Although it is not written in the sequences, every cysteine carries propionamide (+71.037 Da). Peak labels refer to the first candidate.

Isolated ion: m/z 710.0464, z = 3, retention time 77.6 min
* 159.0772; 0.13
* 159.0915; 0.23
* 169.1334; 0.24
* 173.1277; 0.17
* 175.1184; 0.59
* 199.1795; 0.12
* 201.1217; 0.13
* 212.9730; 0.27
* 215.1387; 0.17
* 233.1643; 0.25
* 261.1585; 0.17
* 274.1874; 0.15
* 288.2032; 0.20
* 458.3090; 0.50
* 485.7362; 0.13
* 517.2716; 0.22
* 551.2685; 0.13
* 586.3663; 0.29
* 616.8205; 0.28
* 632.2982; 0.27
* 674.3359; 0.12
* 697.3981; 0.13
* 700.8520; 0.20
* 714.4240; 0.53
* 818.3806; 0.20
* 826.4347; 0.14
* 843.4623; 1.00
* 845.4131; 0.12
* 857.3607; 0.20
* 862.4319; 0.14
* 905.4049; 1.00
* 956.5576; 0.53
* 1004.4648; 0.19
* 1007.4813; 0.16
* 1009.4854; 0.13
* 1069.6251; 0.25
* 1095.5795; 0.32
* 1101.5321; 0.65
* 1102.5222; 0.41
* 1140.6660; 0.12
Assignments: 159.08 (b2), 175.12 (y1), 215.14 (int(TL)), 288.20 (y2), 458.31 (y4), 586.37 (y5), 697.40 (y6-NH3), 714.42 (y6), 826.43 (y7-NH3), 843.46 (y7), 857.36 (b9-H2O), 956.56 (y8), 1069.63 (y9), 1140.67 (y10)
Peptide candidates: {"GTEAENTATLALLEQQGLIR": "confident, 99%"}
Elemental formula: C90H154N26O33; Monoisotopic mass: 2127.1172 Da; Bond coverage: 10 of 19; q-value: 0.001; Organism: Bos taurus; Measured neutral mass: 2127.117 Da; Peptide ends: one end was not made by the enzyme; Order taken from the database: G1-T2, E3-L10, G17-L18

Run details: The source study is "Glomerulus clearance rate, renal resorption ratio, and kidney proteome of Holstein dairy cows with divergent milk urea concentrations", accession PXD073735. The biological material was derived from Bos taurus. Sample details: strain: German Holstein; material: kidney cortex and medulla; medium: total mixed ration, 15% crude protein. Digestion: trypsin. Spectra were acquired on Q Exactive HF.